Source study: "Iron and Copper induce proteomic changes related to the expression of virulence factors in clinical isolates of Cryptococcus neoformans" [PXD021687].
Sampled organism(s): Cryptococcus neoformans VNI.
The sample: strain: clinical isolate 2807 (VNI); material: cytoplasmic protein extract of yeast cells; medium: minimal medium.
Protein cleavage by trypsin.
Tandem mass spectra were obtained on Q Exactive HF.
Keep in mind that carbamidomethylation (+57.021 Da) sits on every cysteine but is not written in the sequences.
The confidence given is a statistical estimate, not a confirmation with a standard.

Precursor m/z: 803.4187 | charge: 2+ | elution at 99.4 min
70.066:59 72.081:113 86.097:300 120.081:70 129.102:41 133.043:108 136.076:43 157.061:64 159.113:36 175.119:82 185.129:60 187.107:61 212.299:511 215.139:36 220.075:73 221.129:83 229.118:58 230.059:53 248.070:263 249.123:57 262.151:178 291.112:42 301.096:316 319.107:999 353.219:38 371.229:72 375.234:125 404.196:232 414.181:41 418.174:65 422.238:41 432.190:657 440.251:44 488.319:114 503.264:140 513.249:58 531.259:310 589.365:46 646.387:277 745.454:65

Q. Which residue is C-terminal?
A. Arginine [R].

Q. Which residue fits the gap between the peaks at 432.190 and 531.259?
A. The step is 99.069; valine (V) has residue mass 99.068 and matches it.

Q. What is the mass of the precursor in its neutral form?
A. It comes to 1604.823 Da, via (m/z − 1.00728) × 2.

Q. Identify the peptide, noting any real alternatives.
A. CSALVNDTVGTLLSR (near certain, 99%)

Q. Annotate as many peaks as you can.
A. 175.12 = y1 | 262.15 = y2 | 375.23 = y3 | 488.32 = y4 | 589.37 = y5 | 646.39 = y6 | 745.45 = y7 | 248.07 = b2 | 319.11 = b3 | 432.19 = b4 | 531.26 = b5 | 230.06 = b2-18 | 301.10 = b3-18 | 414.18 = b4-18 | 513.25 = b5-18 | 133.04 = a1 | 220.08 = a2 | 291.11 = a3 | 404.20 = a4 | 503.26 = a5 | 185.13 = int(AL) | 215.14 = int(TL) | 371.23 = int(SALV) | 72.08 = imm(V) | 86.10 = imm(L/I)

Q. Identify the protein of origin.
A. Phosphotransferase (CNAG_03769, J9VNK3), residues 190 to 204.